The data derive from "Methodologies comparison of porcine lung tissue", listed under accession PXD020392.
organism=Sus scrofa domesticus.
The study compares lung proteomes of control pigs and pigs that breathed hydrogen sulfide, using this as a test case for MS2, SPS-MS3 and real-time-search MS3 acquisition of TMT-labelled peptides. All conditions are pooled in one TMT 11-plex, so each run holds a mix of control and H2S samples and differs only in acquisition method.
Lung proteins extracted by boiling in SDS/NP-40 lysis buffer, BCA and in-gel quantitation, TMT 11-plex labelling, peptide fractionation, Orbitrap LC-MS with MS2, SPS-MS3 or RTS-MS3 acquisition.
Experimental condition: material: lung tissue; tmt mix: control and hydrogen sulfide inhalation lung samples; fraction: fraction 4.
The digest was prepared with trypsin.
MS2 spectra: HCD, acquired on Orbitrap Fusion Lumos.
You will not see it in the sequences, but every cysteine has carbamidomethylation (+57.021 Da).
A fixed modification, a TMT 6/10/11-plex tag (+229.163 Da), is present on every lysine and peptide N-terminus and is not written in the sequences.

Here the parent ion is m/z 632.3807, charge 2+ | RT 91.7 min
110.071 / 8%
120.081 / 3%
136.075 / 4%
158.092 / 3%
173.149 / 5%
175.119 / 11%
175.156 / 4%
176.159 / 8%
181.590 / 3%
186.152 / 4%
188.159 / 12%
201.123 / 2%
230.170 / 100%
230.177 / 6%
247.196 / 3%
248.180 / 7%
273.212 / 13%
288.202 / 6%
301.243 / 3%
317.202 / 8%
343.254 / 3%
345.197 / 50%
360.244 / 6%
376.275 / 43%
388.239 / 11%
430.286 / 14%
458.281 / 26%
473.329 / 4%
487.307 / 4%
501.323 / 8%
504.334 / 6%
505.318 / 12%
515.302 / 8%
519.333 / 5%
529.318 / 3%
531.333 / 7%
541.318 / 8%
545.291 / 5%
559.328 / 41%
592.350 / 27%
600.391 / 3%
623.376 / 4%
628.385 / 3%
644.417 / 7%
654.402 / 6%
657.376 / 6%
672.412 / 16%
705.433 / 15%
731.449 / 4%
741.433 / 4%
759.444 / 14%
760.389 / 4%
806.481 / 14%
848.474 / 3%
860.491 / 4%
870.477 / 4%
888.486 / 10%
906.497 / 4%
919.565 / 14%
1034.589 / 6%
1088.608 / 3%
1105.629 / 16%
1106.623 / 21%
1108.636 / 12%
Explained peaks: internal LS (201.123); intact tag (230.170); a1 (317.202); b1 (345.197); y1 (376.275); a2 (430.286); b2 (458.281); y2-H2O (487.307); y2 (505.318); a3 (531.333); b3-H2O (541.318); b3 (559.328); y3 (592.350); precursor-H2O^2+ (623.376); a4 (644.417); b4-H2O (654.402); b4 (672.412); y4 (705.433); a5 (731.449); b5-H2O (741.433); b5 (759.444); y5 (806.481); a6 (860.491); b6-H2O (870.477); b6 (888.486); y6 (919.565)
Possible peptides:
- DLTLSEK [99%]
Modifications: only the fixed ones; Calculated monoisotopic mass: 1262.7488 Da; Bond coverage: 6 of 6; Measured neutral mass: 1262.747 Da; Residues the ladder does not order: none